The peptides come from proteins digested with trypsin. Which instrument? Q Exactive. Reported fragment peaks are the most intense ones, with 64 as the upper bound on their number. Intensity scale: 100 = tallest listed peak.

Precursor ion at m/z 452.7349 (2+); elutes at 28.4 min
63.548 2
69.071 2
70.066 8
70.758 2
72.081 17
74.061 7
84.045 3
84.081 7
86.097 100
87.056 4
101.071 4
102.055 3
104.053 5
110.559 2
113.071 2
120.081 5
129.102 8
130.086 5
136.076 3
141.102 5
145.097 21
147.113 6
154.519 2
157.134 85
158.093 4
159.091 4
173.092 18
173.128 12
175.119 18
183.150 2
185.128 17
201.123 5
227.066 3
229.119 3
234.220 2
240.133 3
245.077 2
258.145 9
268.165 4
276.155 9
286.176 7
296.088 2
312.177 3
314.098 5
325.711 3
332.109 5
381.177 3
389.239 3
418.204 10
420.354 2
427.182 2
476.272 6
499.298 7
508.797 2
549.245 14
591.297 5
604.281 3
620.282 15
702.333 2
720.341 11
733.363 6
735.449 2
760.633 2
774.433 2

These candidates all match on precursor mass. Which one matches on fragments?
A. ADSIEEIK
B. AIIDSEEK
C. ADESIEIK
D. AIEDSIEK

Select D (AIEDSIEK).

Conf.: 99%
Labelled peaks: 84.045 is E-H2O immonium; 84.081 is K-NH3 immonium; 86.097 is L/I immonium; 102.055 is E immonium; 129.102 is y(1)-H2O; 130.086 is y(1)-NH3; 147.113 is y(1); 157.134 is a(2); 173.128 is int(SI-CO); 185.128 is b(2); 201.123 is int(SI); 227.066 is int(ED-H2O); 245.077 is int(ED); 258.145 is y(2)-H2O; 276.155 is y(2); 286.176 is a(3); 314.098 is int(EDS-H2O); 332.109 is int(EDS); 389.239 is y(3); 476.272 is y(4); 591.297 is y(5); 702.333 is y(6)-H2O; 720.341 is y(6)
Another precursor seems to contribute: TALAMGADR (2+, m/z 453.23): 173.092 is b(2); 175.119 is y(1); 418.204 is y(4); 549.245 is y(5); 620.282 is y(6); 733.363 is y(7)